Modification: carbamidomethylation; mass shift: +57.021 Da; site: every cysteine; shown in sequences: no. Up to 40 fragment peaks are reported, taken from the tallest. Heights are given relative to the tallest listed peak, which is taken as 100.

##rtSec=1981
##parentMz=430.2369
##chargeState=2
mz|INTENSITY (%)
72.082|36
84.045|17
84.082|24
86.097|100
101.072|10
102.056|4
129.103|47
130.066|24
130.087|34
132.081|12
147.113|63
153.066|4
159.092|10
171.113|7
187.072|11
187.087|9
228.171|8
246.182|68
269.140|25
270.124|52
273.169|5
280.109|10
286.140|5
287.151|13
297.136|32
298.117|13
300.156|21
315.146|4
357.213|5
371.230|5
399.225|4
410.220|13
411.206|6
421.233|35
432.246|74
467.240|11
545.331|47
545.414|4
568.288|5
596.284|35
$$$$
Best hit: QWLGEVK
Estimated probability: 99%
Modified residues: none | Calculated mass: 858.4600 Da | Share of listed intensity explained: 83% | Cleavages seen: 4 of 6 | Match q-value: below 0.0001 | From protein: Aspartate aminotransferase (FUG_LOCUS296850, A0A4U9FAG3) | Position in protein: 331-337 | Neutral mass: 858.459 Da | Order not fixed by the main ion series: Q1-W2, G4-E5
Ion assignments:
m/z 72.082: imm(V)
m/z 84.045: imm(E-H2O)
m/z 84.082: imm(K-NH3)
m/z 86.097: imm(L/I)
m/z 101.072: a1
m/z 102.056: imm(E)
m/z 129.103: y1-H2O
m/z 130.087: y1-NH3
m/z 147.113: y1
m/z 159.092: imm(W)
m/z 171.113: internal-LG
m/z 187.072: internal-GE
m/z 228.171: y2-H2O
m/z 246.182: y2
m/z 273.169: y5++
m/z 286.140: internal-GEV
m/z 287.151: a2
m/z 297.136: b2-H2O
m/z 298.117: b2-NH3
m/z 300.156: internal-LGE
m/z 315.146: b2
m/z 357.213: y3-H2O
m/z 399.225: internal-LGEV
m/z 410.220: b3-H2O
m/z 411.206: b3-NH3
m/z 421.233: precursor-H2O++
m/z 432.246: y4
m/z 467.240: b4-H2O
m/z 545.331: y5
m/z 596.284: b5-H2O

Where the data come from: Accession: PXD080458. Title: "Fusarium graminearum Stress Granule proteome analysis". The analysed material came from Fusarium graminearum. Experimental condition: extract: stress granule-enriched fraction. The proteins were cleaved with trypsin. The peptides were measured on Q Exactive.